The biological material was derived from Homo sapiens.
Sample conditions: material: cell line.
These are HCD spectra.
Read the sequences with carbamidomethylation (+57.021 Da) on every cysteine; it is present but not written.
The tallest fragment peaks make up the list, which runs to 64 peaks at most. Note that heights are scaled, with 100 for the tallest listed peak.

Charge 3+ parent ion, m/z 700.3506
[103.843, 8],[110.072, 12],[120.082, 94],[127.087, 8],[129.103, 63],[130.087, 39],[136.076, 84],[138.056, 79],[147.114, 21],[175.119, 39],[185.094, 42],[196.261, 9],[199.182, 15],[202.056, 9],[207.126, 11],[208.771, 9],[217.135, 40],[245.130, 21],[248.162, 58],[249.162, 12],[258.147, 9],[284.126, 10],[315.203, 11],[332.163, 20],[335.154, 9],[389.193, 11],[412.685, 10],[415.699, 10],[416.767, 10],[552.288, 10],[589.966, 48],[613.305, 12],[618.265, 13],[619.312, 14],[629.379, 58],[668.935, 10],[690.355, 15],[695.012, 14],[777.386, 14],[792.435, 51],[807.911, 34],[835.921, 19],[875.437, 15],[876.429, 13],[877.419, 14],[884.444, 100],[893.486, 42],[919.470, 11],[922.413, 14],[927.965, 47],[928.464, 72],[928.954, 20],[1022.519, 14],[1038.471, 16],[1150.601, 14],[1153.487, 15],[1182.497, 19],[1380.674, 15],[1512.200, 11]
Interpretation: FPSPGPHGGDKETYNNIIR [0.99]
Modifications: none
Mass error: +3.2 ppm
Matched intensity: 57%
Measured neutral mass: 2098.030 Da
Labelled peaks:
[103.843, 8] (?),[110.072, 12] (H immonium),[120.082, 94] (F immonium),[127.087, 8] (?),[129.103, 63] (?),[130.087, 39] (?),[136.076, 84] (Y immonium),[138.056, 79] (?),[147.114, 21] (?),[175.119, 39] (y1),[185.094, 42] (int PS),[196.261, 9] (?),[199.182, 15] (?),[202.056, 9] (?),[207.126, 11] (?),[208.771, 9] (?),[217.135, 40] (a2),[245.130, 21] (b2),[248.162, 58] (?),[249.162, 12] (?),[258.147, 9] (int KE),[284.126, 10] (?),[315.203, 11] (?),[332.163, 20] (b3),[335.154, 9] (?),[389.193, 11] (b8²⁺),[412.685, 10] (?),[415.699, 10] (?),[416.767, 10] (?),[552.288, 10] (?),[589.966, 48] (y16³⁺),[613.305, 12] (?),[618.265, 13] (?),[619.312, 14] (?),[629.379, 58] (y5),[668.935, 10] (?),[690.355, 15] (y12²⁺),[695.012, 14] (?),[777.386, 14] (b8),[792.435, 51] (y6),[807.911, 34] (?),[835.921, 19] (y15²⁺),[875.437, 15] (y16-H2O²⁺),[876.429, 13] (?),[877.419, 14] (?),[884.444, 100] (y16²⁺),[893.486, 42] (y7),[919.470, 11] (?),[922.413, 14] (?),[927.965, 47] (y17²⁺),[928.464, 72] (y17²⁺ 13C),[928.954, 20] (?),[1022.519, 14] (y8),[1038.471, 16] (?),[1150.601, 14] (y9),[1153.487, 15] (?),[1182.497, 19] (?),[1380.674, 15] (?),[1512.200, 11] (?)